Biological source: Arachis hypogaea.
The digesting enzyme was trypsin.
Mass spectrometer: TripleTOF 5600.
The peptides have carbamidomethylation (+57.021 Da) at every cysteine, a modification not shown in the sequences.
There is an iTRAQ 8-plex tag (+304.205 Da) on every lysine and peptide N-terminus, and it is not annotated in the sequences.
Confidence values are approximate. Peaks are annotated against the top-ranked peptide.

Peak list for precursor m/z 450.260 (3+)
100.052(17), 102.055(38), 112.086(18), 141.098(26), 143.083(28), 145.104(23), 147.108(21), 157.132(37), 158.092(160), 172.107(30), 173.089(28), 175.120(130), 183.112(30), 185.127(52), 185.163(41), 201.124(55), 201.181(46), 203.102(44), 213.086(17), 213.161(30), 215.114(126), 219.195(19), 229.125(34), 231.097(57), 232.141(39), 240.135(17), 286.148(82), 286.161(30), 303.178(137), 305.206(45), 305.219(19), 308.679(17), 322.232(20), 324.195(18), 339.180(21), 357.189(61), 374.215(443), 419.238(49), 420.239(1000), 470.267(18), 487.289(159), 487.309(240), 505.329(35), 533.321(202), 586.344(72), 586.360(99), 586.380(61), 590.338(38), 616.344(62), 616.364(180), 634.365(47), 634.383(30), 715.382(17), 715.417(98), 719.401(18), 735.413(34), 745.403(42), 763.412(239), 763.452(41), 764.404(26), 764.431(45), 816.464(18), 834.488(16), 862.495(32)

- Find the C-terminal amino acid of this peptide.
  Arginine, i.e. R.

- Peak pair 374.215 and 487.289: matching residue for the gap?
  The residue matching the gap of 113.074 is leucine or isoleucine (L/I), residue mass 113.084.

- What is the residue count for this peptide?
  Residue count: 10.

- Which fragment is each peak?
  175.120 is y1 +R; 232.141 is y2 +G; 303.178 is y3 +A; 374.215 is y4 +A; 487.289 is y5 +I; 586.360 is y6 +V; 715.417 is y7 +E; 816.464 is y8 +T; 420.239 is b1 +D; 533.321 is b2 +I; 634.365 is b3 +T; 763.412 is b4 +E; 862.495 is b5 +V; 158.092 is y1-NH3; 215.114 is y2-NH3; 286.148 is y3-NH3; 357.189 is y4-NH3; 470.267 is y5-NH3; 616.364 is b3-H2O; 745.403 is b4-H2O; 505.329 is a2; 834.488 is a5; 143.083 is int(AA); 185.127 is int(IA); 185.163 is int(VI-CO); 203.102 is int(TE-CO); 213.086 is int(TE-H2O); 213.161 is int(VI); 231.097 is int(TE); 102.055 is imm. E; 112.086 is imm. R-NH3

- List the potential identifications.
  DITEVIAAGR (confident, 99%)

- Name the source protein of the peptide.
  60S acidic ribosomal protein (Ahy_A02g005597, A0A445E7A5), residues 50 to 59; the same sequence is also encoded elsewhere (other genes: 2).

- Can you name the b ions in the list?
  b1, b2, b3, b4 and b5.

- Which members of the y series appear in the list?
  y1, y2, y3, y4, y5, y6, y7 and y8.